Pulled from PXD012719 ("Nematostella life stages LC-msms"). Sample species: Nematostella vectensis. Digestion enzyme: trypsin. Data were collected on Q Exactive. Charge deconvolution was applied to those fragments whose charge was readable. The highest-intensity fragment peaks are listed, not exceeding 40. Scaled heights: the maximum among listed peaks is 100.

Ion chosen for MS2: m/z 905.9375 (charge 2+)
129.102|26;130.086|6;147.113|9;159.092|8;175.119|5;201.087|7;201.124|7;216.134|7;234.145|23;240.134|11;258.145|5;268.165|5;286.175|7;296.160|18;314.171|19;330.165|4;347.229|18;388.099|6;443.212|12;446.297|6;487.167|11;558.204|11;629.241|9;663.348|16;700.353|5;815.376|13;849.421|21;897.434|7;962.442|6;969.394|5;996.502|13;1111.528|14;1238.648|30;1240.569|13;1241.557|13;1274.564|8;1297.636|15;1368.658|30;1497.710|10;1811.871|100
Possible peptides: {"[+42.0106]-ASLEKEDFWGC[+57.0215]VLSK": "99%"}
Modifications: acetylation on the N-terminus and carbamidomethylation on C11 | Chemical formula: C81H123N19O26S | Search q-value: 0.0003 | From protein: Nucleophosmin (NEMVEDRAFT_v1g241784, A7RZK8) | Protein positions: 2-16
Annotated peaks:
  129.102 y1-H2O
  130.086 y1-NH3
  147.113 y1
  159.092 immonium W
  201.087 b2
  201.124 SL internal
  216.134 y2-H2O
  234.145 y2
  240.134 EK-H2O internal
  258.145 EK internal
  286.175 a3
  296.160 b3-H2O
  314.171 b3
  330.165 SLE internal
  347.229 y3
  443.212 b4
  446.297 y4
  663.348 y6
  700.353 b6
  815.376 b7
  849.421 y7
  897.434 prec-NH3++
  962.442 b8
  996.502 y8
  1111.528 y9
  1240.569 y10
  1368.658 y11
  1497.710 y12